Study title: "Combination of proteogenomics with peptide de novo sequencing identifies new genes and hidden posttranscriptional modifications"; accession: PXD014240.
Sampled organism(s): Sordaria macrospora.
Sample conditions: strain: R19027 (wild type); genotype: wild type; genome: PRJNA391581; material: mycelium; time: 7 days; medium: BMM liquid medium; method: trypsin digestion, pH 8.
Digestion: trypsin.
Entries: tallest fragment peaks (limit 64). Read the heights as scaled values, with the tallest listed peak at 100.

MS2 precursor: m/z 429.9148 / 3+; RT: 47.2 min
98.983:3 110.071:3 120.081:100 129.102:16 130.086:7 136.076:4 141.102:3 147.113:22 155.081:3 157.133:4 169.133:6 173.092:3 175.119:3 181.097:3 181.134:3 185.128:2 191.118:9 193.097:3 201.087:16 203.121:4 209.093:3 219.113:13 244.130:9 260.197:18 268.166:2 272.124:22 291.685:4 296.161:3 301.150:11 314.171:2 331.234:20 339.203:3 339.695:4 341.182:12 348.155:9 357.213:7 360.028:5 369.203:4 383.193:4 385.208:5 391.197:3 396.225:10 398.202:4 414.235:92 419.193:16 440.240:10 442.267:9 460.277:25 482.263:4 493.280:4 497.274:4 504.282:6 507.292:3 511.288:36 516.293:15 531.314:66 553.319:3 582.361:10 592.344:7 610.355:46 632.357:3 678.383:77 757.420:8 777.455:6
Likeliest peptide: KDLGPVFAEALK - 99%
Modifications: none | Formula: C60H98N14O17 | Monoisotopic mass: 1286.7234 Da | Precursor mass error: -0.7 ppm | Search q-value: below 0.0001 | Order not shown by the fragments: K1-D2
Annotated peaks: [(147.113, "y1"), (260.197, "y2"), (331.234, "y3"), (460.277, "y4"), (531.314, "y5"), (678.383, "y6"), (339.695, "y6(2+)"), (777.455, "y7"), (244.130, "b2"), (357.213, "b3"), (414.235, "b4"), (511.288, "b5"), (610.355, "b6"), (757.420, "b7"), (129.102, "y1-18"), (130.086, "y1-17"), (442.267, "y4-18"), (339.203, "b3-18"), (396.225, "b4-18"), (493.280, "b5-18"), (592.344, "b6-18"), (582.361, "a6"), (155.081, "internal GP"), (157.133, "internal AL-28"), (173.092, "internal AE-28"), (185.128, "internal AL"), (191.118, "internal FA-28"), (201.087, "internal AE"), (219.113, "internal FA"), (268.166, "internal LGP"), (272.124, "internal AEA"), (296.161, "internal EAL-18"), (314.171, "internal EAL"), (348.155, "internal FAE"), (383.193, "internal DLGP"), (385.208, "internal AEAL"), (419.193, "internal FAEA"), (120.081, "F immonium")]